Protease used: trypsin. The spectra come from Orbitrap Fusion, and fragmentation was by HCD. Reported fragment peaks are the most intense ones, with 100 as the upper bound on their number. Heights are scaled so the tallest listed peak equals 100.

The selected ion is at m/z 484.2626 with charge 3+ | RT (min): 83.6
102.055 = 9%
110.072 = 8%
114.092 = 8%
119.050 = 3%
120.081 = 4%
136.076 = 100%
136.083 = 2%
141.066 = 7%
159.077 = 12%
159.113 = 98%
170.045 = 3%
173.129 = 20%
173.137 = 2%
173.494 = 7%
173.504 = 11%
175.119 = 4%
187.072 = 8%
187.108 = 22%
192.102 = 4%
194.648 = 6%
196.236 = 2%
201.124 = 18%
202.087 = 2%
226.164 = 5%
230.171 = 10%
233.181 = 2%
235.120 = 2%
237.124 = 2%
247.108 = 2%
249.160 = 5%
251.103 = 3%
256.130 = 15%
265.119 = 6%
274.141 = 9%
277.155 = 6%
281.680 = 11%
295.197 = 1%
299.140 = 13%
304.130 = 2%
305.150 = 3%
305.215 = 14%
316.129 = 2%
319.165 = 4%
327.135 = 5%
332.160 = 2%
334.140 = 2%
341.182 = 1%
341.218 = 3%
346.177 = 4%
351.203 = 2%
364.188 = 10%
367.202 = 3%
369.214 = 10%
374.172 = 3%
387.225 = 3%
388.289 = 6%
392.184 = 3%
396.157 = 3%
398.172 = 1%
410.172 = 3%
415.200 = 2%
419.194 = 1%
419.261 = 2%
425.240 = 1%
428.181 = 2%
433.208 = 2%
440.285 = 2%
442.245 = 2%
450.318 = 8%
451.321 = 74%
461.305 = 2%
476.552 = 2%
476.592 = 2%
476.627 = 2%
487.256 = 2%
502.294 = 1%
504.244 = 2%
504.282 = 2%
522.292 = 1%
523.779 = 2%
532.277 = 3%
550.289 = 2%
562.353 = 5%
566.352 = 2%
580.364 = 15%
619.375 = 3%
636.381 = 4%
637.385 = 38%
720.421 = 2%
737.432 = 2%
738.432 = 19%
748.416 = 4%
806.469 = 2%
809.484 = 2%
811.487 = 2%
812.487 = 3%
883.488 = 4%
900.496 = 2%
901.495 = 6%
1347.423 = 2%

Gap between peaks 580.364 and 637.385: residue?
The separation is 57.021, consistent with glycine (G) at residue mass 57.021.

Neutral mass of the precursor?
The value is 1449.766 Da, the product of (m/z − 1.00728) and 3.

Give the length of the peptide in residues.
Peptide length = 10 residues.

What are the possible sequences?
SVSLYYTGEK(tmtpro) - high

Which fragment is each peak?
immonium E = 102.055 | immonium Y = 136.076 | int TG-H2O = 141.066 | int TG = 159.077 | a2 = 159.113 | int SL-CO = 173.129 | int GE = 187.072 | b2 = 187.108 | int SL = 201.124 | y1²⁺ = 226.164 | int YT-CO = 237.124 | int YT-H2O = 247.108 | int LY-CO = 249.160 | b3-H2O = 256.130 | int YT = 265.119 | b3 = 274.141 | int LY = 277.155 | y2-H2O²⁺ = 281.680 | int YY-CO = 299.140 | intact tag = 305.215 | int YY = 327.135 | int SLY-H2O = 346.177 | int SLY = 364.188 | b4-H2O = 369.214 | b4 = 387.225 | int YYT-H2O = 410.172 | int YYT = 428.181 | y5-H2O²⁺ = 442.245 | y1 = 451.321 | a5 = 522.292 | y6-H2O²⁺ = 523.779 | b5-H2O = 532.277 | b5 = 550.289 | y2-H2O = 562.353 | y2 = 580.364 | y3-H2O = 619.375 | y3 = 637.385 | y4-H2O = 720.421 | y4 = 738.432 | y5-H2O = 883.488 | y5 = 901.495

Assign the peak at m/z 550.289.
The peak at m/z 550.289 comes from b5, that is, the first 5 residues (SVSLY), charge 1+.

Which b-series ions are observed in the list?
b2, b3, b4 and b5.

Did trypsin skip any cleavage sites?
Zero.

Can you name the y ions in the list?
y1, y2, y3, y4 and y5.